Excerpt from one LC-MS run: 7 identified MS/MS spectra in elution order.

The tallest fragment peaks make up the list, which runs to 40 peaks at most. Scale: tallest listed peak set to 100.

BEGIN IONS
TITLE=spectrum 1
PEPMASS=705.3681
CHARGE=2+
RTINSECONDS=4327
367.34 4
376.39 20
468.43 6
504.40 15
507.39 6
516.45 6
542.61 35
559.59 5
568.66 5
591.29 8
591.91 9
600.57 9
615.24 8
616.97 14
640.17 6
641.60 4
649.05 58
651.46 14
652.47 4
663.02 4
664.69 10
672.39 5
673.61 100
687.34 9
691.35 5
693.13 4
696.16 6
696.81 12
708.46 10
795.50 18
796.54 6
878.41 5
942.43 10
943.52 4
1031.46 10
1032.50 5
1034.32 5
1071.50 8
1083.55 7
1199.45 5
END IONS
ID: LPQEM[Oxidation]SGFQK[TMT6plex]
Conf.: very strong, 99%
Chemical formula: C59[13C]4H101N14[15N]O19S
Matched intensity: 45%
Observed mass: 1408.722 Da
Order taken from the database: none
Peaks accounted for: y1 = 376.39; b4 = 468.43; y2 = 504.40; y8-H2O^2 = 591.29; y8^2 = 600.57; b5 = 615.24; y9^2 = 649.05; y3 = 651.46; y3 13C = 652.47; y4-NH3 = 691.35; y4 = 708.46; y5 = 795.50; y5 13C = 796.54; a8 = 878.41; y6 = 942.43; y6 13C = 943.52; b9 = 1034.32; y7 = 1071.50; y8 = 1199.45

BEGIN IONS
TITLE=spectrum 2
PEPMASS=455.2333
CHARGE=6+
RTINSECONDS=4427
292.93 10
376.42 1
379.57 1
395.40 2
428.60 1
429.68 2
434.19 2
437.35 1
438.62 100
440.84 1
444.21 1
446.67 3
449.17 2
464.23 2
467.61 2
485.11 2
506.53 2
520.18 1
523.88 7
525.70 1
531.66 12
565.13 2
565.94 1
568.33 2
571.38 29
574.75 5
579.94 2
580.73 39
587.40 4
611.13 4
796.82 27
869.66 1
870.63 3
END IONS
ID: LSGHPEFEAGNVHTDFIPQHHK[TMT6plex]
Conf.: strong, 85%
Chemical formula: C120[13C]4H181N34[15N]O35
Matched intensity: 65%
Observed mass: 2725.356 Da
Order taken from the database: L1-D15, P18-K22
Peaks accounted for: y5^2 = 438.62; a5 = 464.23; b15^3 = 531.66; b16^3 = 580.73; b15^2 = 796.82

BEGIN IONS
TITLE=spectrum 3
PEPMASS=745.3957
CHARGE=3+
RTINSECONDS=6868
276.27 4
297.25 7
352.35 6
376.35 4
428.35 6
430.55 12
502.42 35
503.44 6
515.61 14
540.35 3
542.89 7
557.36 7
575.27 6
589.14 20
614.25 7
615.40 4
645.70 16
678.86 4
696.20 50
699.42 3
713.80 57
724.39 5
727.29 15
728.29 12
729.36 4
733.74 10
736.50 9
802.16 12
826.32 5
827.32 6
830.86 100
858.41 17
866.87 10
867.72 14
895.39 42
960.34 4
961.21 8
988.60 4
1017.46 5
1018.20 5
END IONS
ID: EANMEGIVTIM[Oxidation]GLK[TMT6plex]PETR
Conf.: very strong, 99%
Chemical formula: C92[13C]4H165N24[15N]O31S2
Matched intensity: 71%
Observed mass: 2233.165 Da
Order taken from the database: E1-A2, N3-M4, I7-V8, G12-K14, P15-E16, T17-R18
Peaks accounted for: y2 = 276.27; b3-H2O = 297.25; y5^2 or y9^3 = 430.55; y4 = 502.42; y4 13C = 503.44; y7^2 = 515.61; b5 = 575.27; y8^2 = 589.14; b6-H2O = 614.25; b6-H2O 13C = 615.40; y9^2 = 645.70; y10^2 = 696.20; b7-H2O = 727.29; y11-H2O^2 = 736.50; y12^2 = 802.16; b8-H2O = 826.32; b8-NH3 = 827.32; y13^2 = 830.86; b14-NH3^2 or b14-H2O^2 = 858.41; b14^2 = 866.87; y14^2 = 895.39; y16^2 = 1017.46

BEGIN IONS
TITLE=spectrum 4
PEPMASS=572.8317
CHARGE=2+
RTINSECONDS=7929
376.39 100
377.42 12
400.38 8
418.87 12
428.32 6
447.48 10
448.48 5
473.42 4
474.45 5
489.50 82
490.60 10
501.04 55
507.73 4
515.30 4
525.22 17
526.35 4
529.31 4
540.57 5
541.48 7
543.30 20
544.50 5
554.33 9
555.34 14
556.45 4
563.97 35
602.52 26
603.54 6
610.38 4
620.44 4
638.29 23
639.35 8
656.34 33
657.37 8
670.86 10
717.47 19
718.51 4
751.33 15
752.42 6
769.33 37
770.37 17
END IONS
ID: SGPWDLLK[TMT6plex]
Conf.: very strong, 99%
Chemical formula: C51[13C]4H86N11[15N]O14
Matched intensity: 79%
Observed mass: 1143.649 Da
Order taken from the database: S1-G2, P3-W4
Peaks accounted for: y1 = 376.39; y1 13C = 377.42; b4 = 428.32; y2 = 489.50; y2 13C = 490.60; y6^2 = 501.04; a5 = 515.30; b5-H2O = 525.22; b5-H2O 13C = 526.35; b5 = 543.30; parent-H2O^2 = 563.97; y3 = 602.52; y3 13C = 603.54; b6-H2O = 638.29; b6-H2O 13C = 639.35; b6 = 656.34; b6 13C = 657.37; y4 = 717.47; y4 13C = 718.51; b7 = 769.33; b7 13C = 770.37

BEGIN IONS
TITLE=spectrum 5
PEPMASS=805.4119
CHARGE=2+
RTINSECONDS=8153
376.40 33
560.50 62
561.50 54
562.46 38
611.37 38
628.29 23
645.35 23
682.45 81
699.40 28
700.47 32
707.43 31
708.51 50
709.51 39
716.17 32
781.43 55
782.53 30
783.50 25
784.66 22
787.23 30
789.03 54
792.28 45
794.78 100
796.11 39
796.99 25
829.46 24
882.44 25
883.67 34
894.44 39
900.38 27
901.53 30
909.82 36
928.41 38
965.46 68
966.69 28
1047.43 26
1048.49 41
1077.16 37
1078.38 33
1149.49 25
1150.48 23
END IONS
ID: M[Oxidation]NAQAIALVAC[Carbamidomethyl]YLR
Conf.: very strong, 99%
Chemical formula: C69H116N20O20S2
Matched intensity: 37%
Observed mass: 1608.809 Da
Order taken from the database: M1-Q4, A5-I6, C11-R14
Peaks accounted for: y4 = 611.37; b6-NH3 = 628.29; b6 = 645.35; y5 = 682.45; b7-NH3 = 699.40; b7 = 716.17; y6 = 781.43; y6 13C = 782.53; parent-H2O^2 = 796.11; b8 = 829.46; y7 = 894.44; a9 = 900.38; b9 = 928.41; y8 = 965.46; y10 = 1149.49

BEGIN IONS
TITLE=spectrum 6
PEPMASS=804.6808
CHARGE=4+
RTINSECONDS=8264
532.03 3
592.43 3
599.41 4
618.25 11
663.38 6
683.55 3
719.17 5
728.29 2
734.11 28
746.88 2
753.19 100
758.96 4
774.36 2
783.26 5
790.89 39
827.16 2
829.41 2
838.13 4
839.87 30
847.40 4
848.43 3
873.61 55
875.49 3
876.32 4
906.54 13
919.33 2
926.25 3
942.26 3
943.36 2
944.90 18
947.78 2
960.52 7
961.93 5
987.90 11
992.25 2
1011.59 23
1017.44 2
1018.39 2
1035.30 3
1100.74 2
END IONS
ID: LAAEDVTFIGPDTHAIQAMGDK[TMT6plex]IESK[TMT6plex]
Conf.: very strong, 99%
Chemical formula: C136[13C]8H233N33[15N]2O45S
Matched intensity: 80%
Observed mass: 3214.694 Da
Order taken from the database: L1-A3, T7-F8, P11-A18, G20-D21, K22-I23, E24-K26
Peaks accounted for: y5^2 = 532.03; y3 = 592.43; b6 = 599.41; y7^2 = 618.25; y16^3 or b14^2 = 734.11; y17^3 = 753.19; y18^3 = 790.89; b8-H2O = 829.41; y19^3 or y11^2 = 839.87; b8 = 847.40; y20^3 = 873.61; y21^3 = 906.54; b18^2 = 926.25; y22^3 = 944.90; b9 = 960.52; y23^3 = 987.90; b10 = 1017.44; b10 13C = 1018.39

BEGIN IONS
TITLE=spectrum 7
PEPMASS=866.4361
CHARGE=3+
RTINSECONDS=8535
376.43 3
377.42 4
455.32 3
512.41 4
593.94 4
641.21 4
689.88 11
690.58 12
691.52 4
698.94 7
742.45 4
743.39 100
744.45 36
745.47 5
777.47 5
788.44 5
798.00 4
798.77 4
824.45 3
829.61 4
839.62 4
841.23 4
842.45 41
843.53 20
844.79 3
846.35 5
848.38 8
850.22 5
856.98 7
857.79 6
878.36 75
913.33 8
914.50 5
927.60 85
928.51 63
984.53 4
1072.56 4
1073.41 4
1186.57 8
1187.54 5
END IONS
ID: [TMT6plex]-FPQSVYQMSVSEAAVPGEEVGR as its M+1 isotope
Conf.: strong, 90%
Chemical formula: C111[13C]4H179N28[15N]O37S
Matched intensity: 68%
Observed mass: 2596.286 Da (M+1 peak)
Order taken from the database: F1-V5, Y6-S11, P16-R22
Peaks accounted for: b10-H2O^2 = 689.88; b11^2 = 742.45; y7 = 743.39; y7 13C = 744.45; b5 = 788.44; b12-H2O^2 = 798.00; y8-H2O = 824.45; y8 = 842.45; y8 13C = 843.53; b14^2 = 878.36; y9 = 913.33; y9 13C = 914.50; b15^2 = 927.60; y10 = 984.53

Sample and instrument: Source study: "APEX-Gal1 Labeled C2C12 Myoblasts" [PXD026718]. Organism: Mus musculus. The sample: strain: C2C12; material: myoblast cells; treatment: APEX-galectin-1 proximity labeling; extract: streptavidin enrichment of biotinylated proteins. Proteins were digested with trypsin. Fragmentation was carried out by CID, with Orbitrap Fusion as the instrument. Fragment m/z values are accurate only to about 0.5.